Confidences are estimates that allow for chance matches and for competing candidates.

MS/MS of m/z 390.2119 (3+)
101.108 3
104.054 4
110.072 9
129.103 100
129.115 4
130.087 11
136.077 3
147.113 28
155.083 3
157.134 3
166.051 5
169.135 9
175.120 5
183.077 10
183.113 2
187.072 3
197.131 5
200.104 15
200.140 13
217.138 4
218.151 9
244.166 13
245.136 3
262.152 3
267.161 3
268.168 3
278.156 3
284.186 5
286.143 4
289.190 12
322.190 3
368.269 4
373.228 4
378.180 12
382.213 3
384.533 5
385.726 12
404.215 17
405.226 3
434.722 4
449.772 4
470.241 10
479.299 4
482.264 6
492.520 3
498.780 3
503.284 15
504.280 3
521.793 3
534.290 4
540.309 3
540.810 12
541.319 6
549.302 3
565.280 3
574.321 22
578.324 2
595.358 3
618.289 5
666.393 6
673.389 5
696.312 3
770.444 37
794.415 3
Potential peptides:
1. TKALHDAGMPK (99%)
Modifications: none | Molecular formula: C50H85N15O15S | Theoretical neutral mass: 1167.6070 Da | Precursor error: +5.8 ppm | Matched intensity: 41% | Source protein: Pre-heme d1 synthase (ahbC, A0A4V0YR99) | Neutral mass: 1167.614 Da
Fragment ions:
101.108 3 imm K
104.054 4 imm M
110.072 9 imm H
129.103 100 y1-18
129.115 4 ?
130.087 11 y1-17
136.077 3 ?
147.113 28 y1
155.083 3 ?
157.134 3 ?
166.051 5 ?
169.135 9 ?
175.120 5 ?
183.077 10 ?
183.113 2 ?
187.072 3 ?
197.131 5 ?
200.104 15 ?
200.140 13 ?
217.138 4 ?
218.151 9 ?
244.166 13 y2
245.136 3 ?
262.152 3 ?
267.161 3 b5-18^2
268.168 3 ?
278.156 3 ?
284.186 5 ?
286.143 4 ?
289.190 12 ?
322.190 3 ALH internal
368.269 4 ?
373.228 4 ?
378.180 12 y7^2
382.213 3 ?
384.533 5 precursor-17^3
385.726 12 ?
404.215 17 ?
405.226 3 ?
434.722 4 y8^2
449.772 4 ?
470.241 10 y9^2
479.299 4 ?
482.264 6 ?
492.520 3 ?
498.780 3 ?
503.284 15 ?
504.280 3 ?
521.793 3 ?
534.290 4 y10^2
540.309 3 ?
540.810 12 ?
541.319 6 ?
549.302 3 ?
565.280 3 ?
574.321 22 ?
578.324 2 ?
595.358 3 ?
618.289 5 y6
666.393 6 ?
673.389 5 ?
696.312 3 ?
770.444 37 ?
794.415 3 b8
Probably co-isolated: AQAKPVAVDAAK, charge 3, m/z 390.23; its peaks: 200.10: b2; 218.15: y2; 289.19: y3; 404.22: y4; 503.28: y5; 574.32: y6; 595.36: b6; 666.39: b7; 673.39: y7; 770.44: y8

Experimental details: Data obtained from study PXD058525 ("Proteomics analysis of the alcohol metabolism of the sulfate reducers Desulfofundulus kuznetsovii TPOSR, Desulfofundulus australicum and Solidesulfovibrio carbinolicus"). The digest was prepared with trypsin. Peptides were fragmented with HCD and the spectra were recorded on Orbitrap Exploris 480.